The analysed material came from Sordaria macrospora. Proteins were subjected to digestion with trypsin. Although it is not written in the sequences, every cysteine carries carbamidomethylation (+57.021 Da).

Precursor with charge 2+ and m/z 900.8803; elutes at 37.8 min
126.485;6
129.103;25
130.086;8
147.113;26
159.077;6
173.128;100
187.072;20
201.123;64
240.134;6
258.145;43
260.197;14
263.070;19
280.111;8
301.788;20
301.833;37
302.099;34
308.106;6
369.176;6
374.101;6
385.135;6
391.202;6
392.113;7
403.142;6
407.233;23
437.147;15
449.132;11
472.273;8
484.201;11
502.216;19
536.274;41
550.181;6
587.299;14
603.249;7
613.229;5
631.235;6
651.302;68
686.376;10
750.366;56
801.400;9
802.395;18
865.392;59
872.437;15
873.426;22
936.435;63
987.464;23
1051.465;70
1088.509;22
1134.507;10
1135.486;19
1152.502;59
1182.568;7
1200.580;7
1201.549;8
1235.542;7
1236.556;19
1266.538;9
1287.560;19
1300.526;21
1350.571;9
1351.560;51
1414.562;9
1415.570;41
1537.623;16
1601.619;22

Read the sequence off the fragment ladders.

Precursor (2+) at m/z 900.8803: neutral mass 1799.746 Da.

In the y series, reading runs from the C-terminus and begins at water plus a proton (19.018):
y1 147.113: +128.095 = K
y2 260.197: +113.084 = L/I
y3 407.233: +147.036 = M(+15.99)
y4 536.274: +129.041 = E
y5 651.302: +115.028 = D
y6 750.366: +99.064 = V
y7 865.392: +115.026 = D
y8 936.435: +71.043 = A
y9 1051.465: +115.030 = D
y10 1152.502: +101.037 = T
y12 1414.562: +262.060 = a gap that fits D + M(+15.99) (order open)
Intact peptide (MH+) less the final y ion: 386.19 = an open gap

b ladder (N-terminus first), start = proton (1.007):
b2 201.123: +200.116 = a gap that fits L/I + S, or T + V (order open)
b3 258.145: +57.022 = G
b5 502.216: +244.071 = a gap that fits D + E, or M(+15.99) + P (order open)

The complement of y 1414.562 lies 129.05 from b 258.145: E
The complement of y 1414.562 lies 115.02 from b 502.216: D
The complement of y 1152.502 lies 147.04 from b 502.216: M(+15.99)

That gives <gap 200.116>GEDM(ox)TDADVDEM(ox)LK; these steps do not settle the rest. Leu and Ile weigh the same, so both are written L.

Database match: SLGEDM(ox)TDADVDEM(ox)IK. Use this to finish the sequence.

- SL: calculated 200.116, observed 200.116
Total: 1799.744 Da calculated, 1799.746 Da from the precursor.

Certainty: 0.99
Peak labels:
147.113 → y1
260.197 → y2
407.233 → y3
536.274 → y4
651.302 → y5
750.366 → y6
865.392 → y7
936.435 → y8
1051.465 → y9
1152.502 → y10
1414.562 → y12
201.123 → b2
258.145 → b3
502.216 → b5
129.103 → y1-18
130.086 → y1-17
472.273 → y4-64
587.299 → y5-64
686.376 → y6-64
801.400 → y7-64
872.437 → y8-64
987.464 → y9-64
1088.509 → y10-64
1134.507 → y10-18
1135.486 → y10-17
1235.542 → y11-64
1350.571 → y12-64
240.134 → b3-18
369.176 → b4-18
484.201 → b5-18
631.235 → b6-18
173.128 → a2
159.077 → int GE-28
187.072 → int GE
263.070 → int DM(ox)
302.099 → int GED
374.101 → int EDM(ox)-18
392.113 → int EDM(ox)
449.132 → int GEDM(ox)